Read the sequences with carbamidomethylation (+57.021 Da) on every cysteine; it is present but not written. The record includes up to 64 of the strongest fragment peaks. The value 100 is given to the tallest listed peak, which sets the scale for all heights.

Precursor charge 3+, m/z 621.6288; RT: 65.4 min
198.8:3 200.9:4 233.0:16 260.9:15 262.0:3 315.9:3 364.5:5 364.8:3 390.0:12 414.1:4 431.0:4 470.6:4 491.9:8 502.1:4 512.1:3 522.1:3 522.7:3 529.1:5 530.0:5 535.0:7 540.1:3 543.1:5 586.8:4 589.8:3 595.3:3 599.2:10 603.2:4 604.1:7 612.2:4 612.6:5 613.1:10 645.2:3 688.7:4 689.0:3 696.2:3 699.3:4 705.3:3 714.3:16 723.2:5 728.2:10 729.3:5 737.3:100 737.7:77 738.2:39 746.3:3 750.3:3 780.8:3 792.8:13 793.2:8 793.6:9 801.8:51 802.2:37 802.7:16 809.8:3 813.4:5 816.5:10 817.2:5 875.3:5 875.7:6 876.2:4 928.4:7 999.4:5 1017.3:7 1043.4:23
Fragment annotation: 728.2 -> y6, 470.6 -> y8++, 688.7 -> y12++, 737.3 -> y13++, 491.9 -> y13+++, 801.8 -> y14++, 875.3 -> y15++, 260.9 -> b2, 390.0 -> b3, 792.8 -> y14-H2O++, 233.0 -> a2, 613.1 -> b6-H2O or y5-H2O, 729.3 -> y6 iso1
Possible peptides:
1. LFEPGSYELVPHDGM(ox)R: 0.98
Molecular formula: C83H123N21O26S; Calculated monoisotopic mass: 1861.8669 Da; Intensity explained: 38%; Cleavages seen: 6 of 15; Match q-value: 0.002; Precursor neutral mass: 1861.865 Da

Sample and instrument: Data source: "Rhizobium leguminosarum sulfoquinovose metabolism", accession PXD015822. The sample was prepared from Rhizobium cf. leguminosarum. Enzyme: trypsin. The mass spectrometer used was LTQ Orbitrap Elite, with CID as the fragmentation method. Fragments were measured at unit resolution, so match them within 0.5 m/z.